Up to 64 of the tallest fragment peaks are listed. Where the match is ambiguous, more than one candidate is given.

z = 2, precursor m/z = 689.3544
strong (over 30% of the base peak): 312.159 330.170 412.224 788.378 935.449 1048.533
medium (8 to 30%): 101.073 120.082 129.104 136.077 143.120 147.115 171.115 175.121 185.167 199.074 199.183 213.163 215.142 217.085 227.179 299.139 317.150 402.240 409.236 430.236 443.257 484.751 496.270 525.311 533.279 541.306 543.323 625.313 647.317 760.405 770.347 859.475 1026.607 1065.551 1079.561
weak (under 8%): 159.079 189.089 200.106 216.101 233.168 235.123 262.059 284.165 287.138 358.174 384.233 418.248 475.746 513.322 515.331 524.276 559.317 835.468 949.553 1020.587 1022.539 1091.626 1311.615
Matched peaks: 175.121: y1 | 409.236: y3 | 496.270: y4 | 625.313: y5 | 788.378: y6 | 935.449: y7 | 1048.533: y8 | 217.085: b2 | 330.170: b3 | 443.257: b4 | 199.074: b2-H2O | 312.159: b3-H2O | 189.089: a2 | 199.183: internal II-CO | 215.142: internal TI | 227.179: internal II | 235.123: internal PH | 120.082: immonium F | 136.077: immonium Y
Candidate sequences:
* DTIIFYESPHR (0.99)
PTMs: none; Calculated monoisotopic mass: 1376.6725 Da; Mass error: +15.8 ppm; Matched intensity: 52%; Bonds covered: 8 of 10; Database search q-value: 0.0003; Measured neutral mass: 1376.694 Da

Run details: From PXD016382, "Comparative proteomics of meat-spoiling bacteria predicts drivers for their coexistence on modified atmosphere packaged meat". Experimental condition: material: bacterial cells; medium: meat simulation medium; time: exponential growth phase. The digesting enzyme was trypsin. Mass spectrometer Q Exactive HF-X, fragmentation HCD.